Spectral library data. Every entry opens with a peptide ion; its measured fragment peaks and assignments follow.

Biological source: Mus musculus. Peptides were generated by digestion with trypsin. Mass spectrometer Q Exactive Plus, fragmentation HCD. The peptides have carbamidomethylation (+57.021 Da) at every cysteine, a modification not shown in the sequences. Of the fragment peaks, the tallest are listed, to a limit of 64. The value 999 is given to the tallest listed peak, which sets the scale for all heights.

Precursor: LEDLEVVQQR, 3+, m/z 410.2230
85.029	208	?
86.097	999	imm. L/I
87.056	150	?
97.448	65	?
101.071	63	imm. Q
102.055	512	imm. E
104.053	82	?
110.071	280	?
120.081	411	?
129.102	199	?
130.050	241	?
130.086	54	?
136.039	169	?
136.075	725	?
141.102	158	?
143.118	248	?
147.112	153	?
157.133	43	?
158.092	68	y(1)-NH3
159.091	88	?
171.112	65	?
171.149	51	?
175.089	66	?
175.119	293	y(1)
185.055	50	?
201.123	122	?
203.084	48	?
215.138	97	a(2)
221.128	43	?
229.117	61	?
239.113	64	?
243.133	145	b(2)
245.075	46	?
260.195	41	?
272.174	119	?
275.125	160	?
278.113	68	?
286.149	66	y(2)-NH3
288.202	70	?
303.177	130	y(2)
314.134	42	?
340.151	52	b(3)-H2O
358.160	311	b(3)
374.237	61	?
413.225	59	y(3)-H2O
414.211	88	y(3)-NH3
431.235	443	y(3)
437.227	58	?
471.243	59	b(4)
474.327	170	?
486.301	81	?
487.201	56	internal EDLE
530.304	297	y(4)
600.285	60	b(5)
617.342	114	?
629.373	70	y(5)
657.321	55	?
663.289	50	?
671.400	44	?
675.331	53	?
688.377	94	?
800.345	56	?
804.389	70	?
822.402	46	?
ID confidence: 99%

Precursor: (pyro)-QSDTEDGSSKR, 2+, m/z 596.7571
84.081	193	imm. K-NH3
88.040	144	imm. D
97.447	207	?
102.056	41	imm. E
104.070	38	?
110.072	686	?
129.103	383	?
138.066	38	?
171.077	63	a(2)
175.120	582	y(1)
180.031	37	?
185.093	35	?
189.087	170	?
199.071	85	b(2)
203.102	41	?
203.229	37	?
213.087	63	?
239.114	69	?
266.160	157	?
292.104	51	?
304.162	56	?
308.136	32	?
310.115	172	?
314.099	62	b(3)
318.121	49	?
336.132	135	?
346.128	42	internal DTE
354.142	218	?
369.141	40	?
379.127	41	?
383.214	78	?
387.149	46	a(4)
390.247	77	y(3)
397.137	301	b(4)-H2O
415.147	361	b(4)
440.211	60	y(8)++
443.136	39	?
477.274	57	y(4)
482.237	154	?
489.267	189	?
496.302	58	?
525.353	38	?
534.300	633	y(5)
588.289	225	?
625.342	79	?
631.323	42	?
632.302	38	y(6)-NH3
633.288	56	?
649.328	782	y(6)
698.306	41	?
712.375	999	?
734.334	292	?
753.540	36	?
760.363	82	y(7)-H2O
778.371	333	y(7)
823.432	38	?
840.465	804	?
862.422	58	?
879.417	54	y(8)
963.467	60	?
977.533	51	?
ID confidence: 99%

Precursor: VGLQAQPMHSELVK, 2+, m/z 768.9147
110.071	47	imm. H
129.102	95	a(2)
130.086	103	y(1)-NH3
131.118	49	?
143.117	67	internal GL-CO
147.113	169	y(1)
157.097	62	b(2)
171.113	104	internal GL
175.119	38	?
200.102	123	internal QA
225.159	59	?
228.134	35	?
242.149	189	internal LQ
246.181	105	y(2)
270.181	159	b(3)
287.207	129	?
288.204	64	?
299.171	205	internal GLQ
310.151	32	?
328.159	65	internal QAQ
339.166	35	?
341.218	37	?
353.219	44	?
359.265	42	y(3)
366.159	46	internal PMH
370.207	159	internal GLQA
370.247	33	a(4)
381.214	49	b(4)-NH3
398.240	140	b(4)
424.255	71	?
441.285	58	a(5)
467.224	87	internal HSEL
469.276	137	b(5)
482.225	37	?
486.302	57	?
488.309	50	y(4)
498.266	42	?
564.222	49	?
566.294	37	?
575.338	141	y(5)
580.311	37	b(6)-NH3
582.230	68	internal PMHSE
597.336	80	b(6)
677.303	35	?
695.314	190	internal PMHSEL
712.398	150	y(6)
794.384	175	?
806.352	39	?
843.435	55	y(7)
894.414	42	?
905.424	32	?
922.481	63	y(8)-H2O
940.490	999	y(8)
962.485	37	b(9)
993.487	55	?
1050.534	75	y(9)-H2O
1051.523	201	y(9)-NH3
1068.556	73	y(9)
1104.531	45	?
1139.587	339	y(10)
1178.552	43	b(11)
1250.627	61	y(11)-NH3
1267.643	43	y(11)
1291.639	65	b(12)
ID confidence: 99%

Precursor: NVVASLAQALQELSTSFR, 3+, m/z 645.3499
136.075	47	?
141.102	74	?
143.118	34	internal VA-CO
147.113	69	?
157.134	42	internal LA-CO
169.097	139	?
171.113	42	internal VA
175.118	220	y(1)
175.942	31	?
179.048	32	?
183.076	30	?
185.128	44	internal LA
186.123	999	a(2)
187.107	32	?
197.129	40	?
200.103	36	internal AQ
201.123	75	internal SL
213.086	34	?
214.118	452	b(2)
229.117	45	?
240.097	42	internal QE-H2O
240.133	39	internal VAS-H2O
242.149	62	internal LQ
254.149	132	internal ASL-H2O
258.108	121	internal QE
258.146	42	internal VAS
271.138	34	internal AQA
272.162	34	internal ASL
296.161	43	b(3)-NH3
313.185	314	b(3)
322.187	46	y(2)
343.196	40	internal ASLA
353.219	35	?
384.226	34	b(4)
396.221	43	?
409.217	130	y(3)
436.223	38	?
453.245	70	b(5)-H2O
463.206	35	?
471.256	59	b(5)
510.269	219	y(4)
521.307	34	?
562.262	56	?
566.328	228	b(6)-H2O
584.342	41	b(6)
594.936	143	?
597.299	626	y(5)
609.988	177	?
641.365	40	?
642.365	44	?
655.380	55	b(7)
666.345	50	?
710.382	387	y(6)
839.421	431	y(7)
854.469	127	b(9)
861.412	37	?
949.478	44	y(8)-H2O
950.455	141	y(8)-NH3
967.484	567	y(8)
1080.566	252	y(9)
1151.610	175	y(10)
1279.663	71	y(11)
1350.694	64	y(12)
ID confidence: 99%